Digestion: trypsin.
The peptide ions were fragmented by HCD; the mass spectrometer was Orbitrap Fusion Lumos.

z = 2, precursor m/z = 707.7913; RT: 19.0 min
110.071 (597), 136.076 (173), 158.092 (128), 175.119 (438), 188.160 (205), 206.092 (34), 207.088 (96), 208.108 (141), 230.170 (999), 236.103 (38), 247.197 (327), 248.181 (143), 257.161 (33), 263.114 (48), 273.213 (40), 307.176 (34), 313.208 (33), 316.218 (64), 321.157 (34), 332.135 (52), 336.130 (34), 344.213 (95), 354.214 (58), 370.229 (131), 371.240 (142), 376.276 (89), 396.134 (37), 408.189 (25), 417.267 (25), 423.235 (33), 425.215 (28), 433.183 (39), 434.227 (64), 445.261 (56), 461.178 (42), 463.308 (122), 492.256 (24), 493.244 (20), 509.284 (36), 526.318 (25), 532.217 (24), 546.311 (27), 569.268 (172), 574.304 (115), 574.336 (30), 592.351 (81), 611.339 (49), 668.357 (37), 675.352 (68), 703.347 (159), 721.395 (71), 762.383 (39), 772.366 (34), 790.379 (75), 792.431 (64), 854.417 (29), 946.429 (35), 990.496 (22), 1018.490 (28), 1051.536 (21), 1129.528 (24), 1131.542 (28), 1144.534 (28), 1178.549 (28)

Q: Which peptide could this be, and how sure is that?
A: [+42.0106]-M[+15.9949]HS[+79.9663]EAEESK[+229.1629] 0.99

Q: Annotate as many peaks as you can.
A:
mz,ion
376.276,y1
463.308,y2
592.351,y3
721.395,y4
792.431,y5
574.336,y3-H2O
990.496,y7-H3PO4
263.114,b2-CH4SO
396.134,b3-H3PO4
110.071,imm(H)
230.170,whole tag

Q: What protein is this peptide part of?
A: Tumor necrosis factor alpha-induced protein 8 (TNFAIP8, O95379), residues 1 to 9.

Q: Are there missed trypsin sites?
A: No.